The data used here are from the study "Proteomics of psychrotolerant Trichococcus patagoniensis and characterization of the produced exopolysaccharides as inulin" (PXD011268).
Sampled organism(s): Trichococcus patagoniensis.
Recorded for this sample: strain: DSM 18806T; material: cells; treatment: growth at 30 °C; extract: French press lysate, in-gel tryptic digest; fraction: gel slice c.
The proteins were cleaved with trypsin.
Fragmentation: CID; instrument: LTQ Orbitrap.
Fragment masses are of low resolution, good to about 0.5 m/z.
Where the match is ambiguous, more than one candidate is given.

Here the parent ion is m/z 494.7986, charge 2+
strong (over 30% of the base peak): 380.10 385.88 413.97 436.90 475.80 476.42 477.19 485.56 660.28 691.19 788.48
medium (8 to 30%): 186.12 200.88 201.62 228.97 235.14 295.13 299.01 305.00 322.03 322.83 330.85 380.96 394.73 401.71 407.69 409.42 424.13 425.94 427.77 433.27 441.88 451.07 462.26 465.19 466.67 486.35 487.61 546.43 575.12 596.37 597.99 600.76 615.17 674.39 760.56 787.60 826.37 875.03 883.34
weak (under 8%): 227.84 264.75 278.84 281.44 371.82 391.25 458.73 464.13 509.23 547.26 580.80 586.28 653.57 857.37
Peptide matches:
* LSNVLAMIK - very strong, 99%
Calculated monoisotopic mass: 987.5787 Da
Precursor error: +4.0 ppm
Bonds covered: 5 of 8
Measured neutral mass: 987.583 Da
Residues the ladder does not order: L1-S2, M7-K9
Matched peaks: y3 (391.25), y4 (462.26), y5 (575.12), y6 (674.39), y7 (788.48), y7^2 (394.73), b2 (200.88), b4 (413.97), b6 (597.99), y8-H2O (857.37), b5-H2O (509.23), p-H2O^2 (485.56)